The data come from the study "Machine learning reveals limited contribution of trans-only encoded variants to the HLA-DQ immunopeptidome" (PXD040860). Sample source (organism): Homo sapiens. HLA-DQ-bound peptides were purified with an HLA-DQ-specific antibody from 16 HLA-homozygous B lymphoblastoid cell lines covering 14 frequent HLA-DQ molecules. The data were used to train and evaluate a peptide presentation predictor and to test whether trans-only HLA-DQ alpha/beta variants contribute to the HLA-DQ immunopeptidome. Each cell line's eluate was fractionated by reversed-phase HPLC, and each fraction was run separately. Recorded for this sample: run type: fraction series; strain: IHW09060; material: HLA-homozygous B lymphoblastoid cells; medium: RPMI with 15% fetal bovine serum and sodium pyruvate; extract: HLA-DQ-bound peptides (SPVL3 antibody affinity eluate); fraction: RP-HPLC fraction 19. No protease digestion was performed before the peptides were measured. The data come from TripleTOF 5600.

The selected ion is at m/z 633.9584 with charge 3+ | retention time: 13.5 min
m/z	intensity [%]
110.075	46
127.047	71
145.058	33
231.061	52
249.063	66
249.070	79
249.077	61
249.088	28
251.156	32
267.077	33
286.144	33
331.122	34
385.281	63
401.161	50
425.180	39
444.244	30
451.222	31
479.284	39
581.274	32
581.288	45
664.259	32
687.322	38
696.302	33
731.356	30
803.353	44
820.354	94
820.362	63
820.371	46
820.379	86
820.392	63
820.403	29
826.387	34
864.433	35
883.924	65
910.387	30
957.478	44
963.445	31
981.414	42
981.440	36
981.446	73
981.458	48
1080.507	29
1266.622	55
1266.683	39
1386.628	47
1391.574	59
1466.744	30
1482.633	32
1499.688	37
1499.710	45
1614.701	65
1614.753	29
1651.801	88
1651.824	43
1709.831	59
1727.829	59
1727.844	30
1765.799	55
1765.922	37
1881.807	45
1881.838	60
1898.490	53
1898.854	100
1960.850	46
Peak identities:
y2 249.070
y7 820.371
y12 1386.628
y13 1499.688
y14 1614.701
y15 1727.829
y15²⁺ 864.433
b3 286.144
b4 401.161
b9 981.440
b10 1080.507
b15 1651.801
b15²⁺ 826.387
b16²⁺ 883.924
y2-H2O 231.061
y6-H2O 687.322
y7-NH3 803.353
y8-H2O²⁺ 451.222
y13-NH3 1482.633
y15-H2O 1709.831
b8-NH3²⁺ 425.180
b9-H2O 963.445
a2 145.058
TND internal 331.122
DKSL internal 444.244
Imm-H 110.075
Possible identities:
- GDLDLHTNDVDKSLQDD - 0.99
Modified residues: none
Elemental formula: C77H122N22O34
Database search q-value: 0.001
Protein match: Brefeldin A-inhibited guanine nucleotide-exchange protein 1 (ARFGEF1, Q9Y6D6)
Location: 263-279
Protein's organism: Homo sapiens
Neutral mass: 1898.853 Da
Order not shown by the fragments: G1-D2, H6-D9, D11-Q15